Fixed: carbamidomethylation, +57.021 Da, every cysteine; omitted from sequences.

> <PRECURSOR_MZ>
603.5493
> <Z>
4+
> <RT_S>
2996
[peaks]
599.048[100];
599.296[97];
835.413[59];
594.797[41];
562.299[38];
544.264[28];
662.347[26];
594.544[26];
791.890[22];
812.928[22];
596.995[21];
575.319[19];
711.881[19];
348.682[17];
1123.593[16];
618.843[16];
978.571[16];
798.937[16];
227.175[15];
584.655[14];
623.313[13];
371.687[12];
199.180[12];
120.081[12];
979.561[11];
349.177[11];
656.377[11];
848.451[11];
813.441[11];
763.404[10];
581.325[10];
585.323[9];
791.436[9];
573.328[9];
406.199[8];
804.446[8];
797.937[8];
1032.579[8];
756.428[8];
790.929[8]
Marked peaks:
1123.593  y9
562.299  y9^2+
618.843  y10^2+ +L
711.881  y11^2+ +W
791.890  y12^2+ +C
835.413  y13^2+ +S
623.313  y15^3+ +PT
544.264  b4
371.687  b6^2+ +PT
406.199  b7-H2O^2+
599.048  parent-H2O^4+
599.296  parent-NH3^4+
199.180  int LL-CO
227.175  int LL
Possible sequences:
1. RICNPTSCWLPLDMELLHR | 0.90
Mods: only the fixed ones
Elemental formula: C104H167N31O29S3
Calculated monoisotopic mass: 2410.1708 Da
Matched intensity: 55%
Bond coverage: 6 of 18
Neutral mass: 2410.168 Da

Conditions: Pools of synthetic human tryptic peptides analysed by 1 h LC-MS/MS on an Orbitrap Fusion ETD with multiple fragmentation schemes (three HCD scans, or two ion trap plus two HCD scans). How were the ions fragmented? By HCD. Source: synthetic peptides.